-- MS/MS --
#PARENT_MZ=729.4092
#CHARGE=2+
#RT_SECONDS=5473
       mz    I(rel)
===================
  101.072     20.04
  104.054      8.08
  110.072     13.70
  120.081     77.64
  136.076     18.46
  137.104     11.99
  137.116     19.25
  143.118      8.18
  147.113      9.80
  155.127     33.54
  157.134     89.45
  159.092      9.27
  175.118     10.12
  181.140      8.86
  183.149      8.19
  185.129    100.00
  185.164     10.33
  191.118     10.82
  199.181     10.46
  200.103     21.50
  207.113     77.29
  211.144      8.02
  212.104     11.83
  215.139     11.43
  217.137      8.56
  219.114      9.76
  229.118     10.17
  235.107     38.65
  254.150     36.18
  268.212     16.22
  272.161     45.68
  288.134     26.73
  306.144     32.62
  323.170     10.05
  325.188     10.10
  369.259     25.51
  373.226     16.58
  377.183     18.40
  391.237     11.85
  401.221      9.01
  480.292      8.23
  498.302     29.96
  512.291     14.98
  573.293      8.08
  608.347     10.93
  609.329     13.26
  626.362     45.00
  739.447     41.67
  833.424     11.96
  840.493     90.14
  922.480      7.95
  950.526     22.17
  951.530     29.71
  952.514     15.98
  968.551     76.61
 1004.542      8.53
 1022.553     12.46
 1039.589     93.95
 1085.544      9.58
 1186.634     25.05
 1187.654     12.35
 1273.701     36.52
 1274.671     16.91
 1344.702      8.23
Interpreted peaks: 155.127 y1 | 268.212 y2 | 369.259 y3 | 498.302 y4 | 626.362 y5 | 739.447 y6 | 840.493 y7 | 968.551 y8 | 1039.589 y9 | 185.129 b2 | 272.161 b3 | 137.116 y1-H2O | 480.292 y4-H2O | 608.347 y5-H2O | 609.329 y5-NH3 | 951.530 y8-NH3 | 1022.553 y9-NH3 | 254.150 b3-H2O | 401.221 b4-H2O | 157.134 a2 | 191.118 internal FA-CO | 200.103 internal AQ | 207.113 internal SF-CO | 215.139 internal TL | 219.114 internal FA | 235.107 internal SF | 288.134 internal ASF-H2O | 306.144 internal ASF | 377.183 internal ASFA | 101.072 imm Q | 120.081 imm F
Possible sequences: {"LASFAQTLQETLK[+8.0142]": "99%"}
Mods: a heavy SILAC label on K13
Bonds covered: 11 of 12
Protein's organism: Homo sapiens
Measured neutral mass: 1456.804 Da

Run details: The sample analysed here came from Homo sapiens. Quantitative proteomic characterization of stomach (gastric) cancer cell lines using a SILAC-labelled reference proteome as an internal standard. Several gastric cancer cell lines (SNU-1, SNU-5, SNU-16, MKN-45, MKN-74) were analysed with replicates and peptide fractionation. The sample: strain: SNU-1; material: cells; health: stomach cancer; fraction: fraction 7. Protease for the digest: trypsin. Instrument: Q Exactive (fragmentation by HCD).